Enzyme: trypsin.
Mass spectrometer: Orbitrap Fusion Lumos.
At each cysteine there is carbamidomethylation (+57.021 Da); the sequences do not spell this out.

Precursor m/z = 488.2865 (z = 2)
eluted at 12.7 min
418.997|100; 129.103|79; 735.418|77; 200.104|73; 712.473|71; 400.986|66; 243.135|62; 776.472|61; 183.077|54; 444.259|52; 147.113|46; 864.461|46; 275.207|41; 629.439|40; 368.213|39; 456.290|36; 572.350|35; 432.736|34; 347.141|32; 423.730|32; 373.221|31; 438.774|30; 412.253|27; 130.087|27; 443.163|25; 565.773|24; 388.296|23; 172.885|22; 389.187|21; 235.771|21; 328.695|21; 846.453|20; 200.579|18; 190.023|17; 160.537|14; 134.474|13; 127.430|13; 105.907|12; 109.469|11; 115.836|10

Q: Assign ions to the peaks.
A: 147.11 -> y1 | 275.21 -> y2 | 388.30 -> y3 | 629.44 -> y5 | 776.47 -> y6 | 200.10 -> b2 | 347.14 -> b3 | 129.10 -> y1-H2O | 130.09 -> y1-NH3 | 712.47 -> y6-CH4SO | 444.26 -> y7-NH3++ | 183.08 -> b2-NH3 | 456.29 -> parent-CH4SO++ | 389.19 -> internal QM[Oxidation]I

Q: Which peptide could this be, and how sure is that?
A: {"AQM[Oxidation]IQIKK": "almost certain, 99%"}
Another precursor seems to contribute: IEYAKPTR, 2+, precursor 489.27. Ions: 243.14 -> b2 | 373.22 -> y3 | 572.35 -> y5 | 735.42 -> y6 | 864.46 -> y7